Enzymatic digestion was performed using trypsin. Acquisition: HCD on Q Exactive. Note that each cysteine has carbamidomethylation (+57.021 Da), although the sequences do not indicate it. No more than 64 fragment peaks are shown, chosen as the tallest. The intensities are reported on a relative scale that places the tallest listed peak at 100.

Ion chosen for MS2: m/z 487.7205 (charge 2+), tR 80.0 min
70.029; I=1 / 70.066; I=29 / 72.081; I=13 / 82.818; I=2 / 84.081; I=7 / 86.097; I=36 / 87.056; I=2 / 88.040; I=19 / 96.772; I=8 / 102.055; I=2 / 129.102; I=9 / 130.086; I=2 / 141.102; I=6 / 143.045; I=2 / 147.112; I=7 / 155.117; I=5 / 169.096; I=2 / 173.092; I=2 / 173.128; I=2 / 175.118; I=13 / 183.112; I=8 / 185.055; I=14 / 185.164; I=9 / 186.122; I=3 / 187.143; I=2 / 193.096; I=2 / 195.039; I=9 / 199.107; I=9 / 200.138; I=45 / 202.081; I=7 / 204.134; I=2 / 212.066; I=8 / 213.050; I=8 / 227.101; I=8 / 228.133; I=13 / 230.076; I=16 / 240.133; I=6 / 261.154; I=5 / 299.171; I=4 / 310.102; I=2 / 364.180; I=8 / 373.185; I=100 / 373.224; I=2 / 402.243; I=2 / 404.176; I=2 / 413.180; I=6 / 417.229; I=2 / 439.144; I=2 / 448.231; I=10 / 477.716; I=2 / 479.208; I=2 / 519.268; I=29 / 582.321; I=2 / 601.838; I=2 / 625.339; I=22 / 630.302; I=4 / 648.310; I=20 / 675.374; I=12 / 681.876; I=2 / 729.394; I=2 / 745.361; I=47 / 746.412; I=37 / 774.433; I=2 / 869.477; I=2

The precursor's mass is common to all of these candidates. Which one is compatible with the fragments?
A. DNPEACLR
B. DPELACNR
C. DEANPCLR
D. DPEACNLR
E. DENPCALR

Candidate A: DNPEACLR. The b and y ion matches total 7 for A, 1 for B, 2 for C, 2 for D and 2 for E.

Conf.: 99%
Fragment ions: 70.066 [imm(P)] | 86.097 [imm(L/I)] | 87.056 [imm(N)] | 88.040 [a1+] | 102.055 [imm(E)] | 175.118 [y1+] | 199.107 [int PE-CO] | 202.081 [a2+] | 212.066 [b2-H2O+] | 213.050 [b2-NH3+] | 227.101 [int PE] | 230.076 [b2+] | 310.102 [b3-NH3+] | 364.180 [y6-H2O++] | 373.185 [y6++] | 439.144 [b4-NH3+] | 448.231 [y3+] | 479.208 [precursor-NH3++] | 519.268 [y4+] | 630.302 [y5-H2O+] | 648.310 [y5+] | 745.361 [y6+]